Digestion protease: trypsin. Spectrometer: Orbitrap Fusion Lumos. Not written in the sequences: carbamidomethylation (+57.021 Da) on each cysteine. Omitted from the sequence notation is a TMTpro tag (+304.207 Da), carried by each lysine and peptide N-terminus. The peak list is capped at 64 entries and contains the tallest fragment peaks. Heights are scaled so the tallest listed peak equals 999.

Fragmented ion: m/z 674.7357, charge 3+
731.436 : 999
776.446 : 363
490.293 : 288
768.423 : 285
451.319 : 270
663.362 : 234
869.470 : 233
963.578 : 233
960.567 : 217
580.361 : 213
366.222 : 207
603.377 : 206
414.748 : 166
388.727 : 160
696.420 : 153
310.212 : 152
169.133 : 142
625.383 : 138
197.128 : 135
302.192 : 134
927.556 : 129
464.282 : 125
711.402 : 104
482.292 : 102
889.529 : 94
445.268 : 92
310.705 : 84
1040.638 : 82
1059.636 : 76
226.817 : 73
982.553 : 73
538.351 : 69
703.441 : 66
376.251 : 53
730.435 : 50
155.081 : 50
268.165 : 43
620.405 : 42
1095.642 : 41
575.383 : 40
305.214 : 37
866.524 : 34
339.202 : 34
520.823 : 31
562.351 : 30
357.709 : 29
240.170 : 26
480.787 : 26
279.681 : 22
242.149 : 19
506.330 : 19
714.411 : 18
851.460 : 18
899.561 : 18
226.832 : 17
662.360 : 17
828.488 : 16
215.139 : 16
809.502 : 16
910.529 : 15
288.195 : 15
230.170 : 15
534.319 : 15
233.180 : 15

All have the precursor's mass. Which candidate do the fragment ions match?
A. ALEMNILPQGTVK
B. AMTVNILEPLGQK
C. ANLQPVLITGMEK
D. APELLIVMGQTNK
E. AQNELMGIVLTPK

C fits best.

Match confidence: 99%
Peak assignments:
* 169.13 = internal PV-28
* 197.13 = internal PV
* 215.14 = internal IT
* 242.15 = internal LQ
* 305.21 = tag ion
* 310.21 = internal PVL
* 339.20 = internal LQP
* 376.25 = b(1)
* 451.32 = y(1)
* 490.29 = b(2)
* 562.35 = y(2)-18
* 575.38 = a(3)
* 580.36 = y(2)
* 603.38 = b(3)
* 703.44 = a(4)
* 711.40 = y(3)
* 714.41 = b(4)-17
* 731.44 = b(4)
* 768.42 = y(4)
* 828.49 = b(5)
* 851.46 = y(5)-18
* 869.47 = y(5)
* 899.56 = a(6)
* 910.53 = b(6)-17
* 927.56 = b(6)
* 982.55 = y(6)
* 1040.64 = b(7)
* 1095.64 = y(7)
Likely interfering peptide: TGAELLAVPGIASSK/3 at m/z 674.74, with b(3) 534.32, y(2) 538.35, y(3) 625.38, b(4) 663.36, y(4) 696.42, b(5) 776.45, y(5) 809.50, y(6) 866.52, b(6) 889.53, b(7) 960.57, y(7) 963.58, b(8) 1059.64